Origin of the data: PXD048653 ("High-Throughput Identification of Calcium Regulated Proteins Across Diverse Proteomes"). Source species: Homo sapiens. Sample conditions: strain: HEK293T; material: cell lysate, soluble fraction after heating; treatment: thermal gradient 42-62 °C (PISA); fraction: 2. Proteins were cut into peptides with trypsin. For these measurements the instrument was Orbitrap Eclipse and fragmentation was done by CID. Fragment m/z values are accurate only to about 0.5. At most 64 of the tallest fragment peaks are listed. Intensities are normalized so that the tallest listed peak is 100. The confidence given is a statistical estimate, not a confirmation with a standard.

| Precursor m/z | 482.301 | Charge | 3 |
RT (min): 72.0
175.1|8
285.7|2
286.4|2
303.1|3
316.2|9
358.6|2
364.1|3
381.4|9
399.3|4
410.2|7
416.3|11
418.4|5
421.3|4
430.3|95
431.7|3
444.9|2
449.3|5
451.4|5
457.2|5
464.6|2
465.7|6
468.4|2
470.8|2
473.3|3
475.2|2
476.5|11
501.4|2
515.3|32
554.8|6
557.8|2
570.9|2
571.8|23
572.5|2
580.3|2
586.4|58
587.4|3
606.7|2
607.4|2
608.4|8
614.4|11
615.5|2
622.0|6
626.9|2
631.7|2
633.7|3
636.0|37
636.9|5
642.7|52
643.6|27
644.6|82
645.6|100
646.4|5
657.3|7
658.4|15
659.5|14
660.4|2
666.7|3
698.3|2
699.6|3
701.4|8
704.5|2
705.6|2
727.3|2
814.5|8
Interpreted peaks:
y1 175.1
y2 303.1
b3^2 316.2
y3 416.3
b1 418.4
b5^2 430.3
b2 475.2
prec-18^3 476.5
y4 515.3
b8^2 571.8
y5 586.4
y5+i 587.4
b3-17 614.4
b3-17+i 615.5
b9^2 636.0
y6 701.4
y7 814.5
Candidate: (+304.21)-LGRLDAVLQR
Confidence: 0.99
Modified residues: a TMTpro tag on the N-terminus; Monoisotopic mass: 1443.8846 Da; Bond coverage: 9 of 9; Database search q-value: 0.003; Protein's organism: Homo sapiens; Precursor neutral mass: 1443.881 Da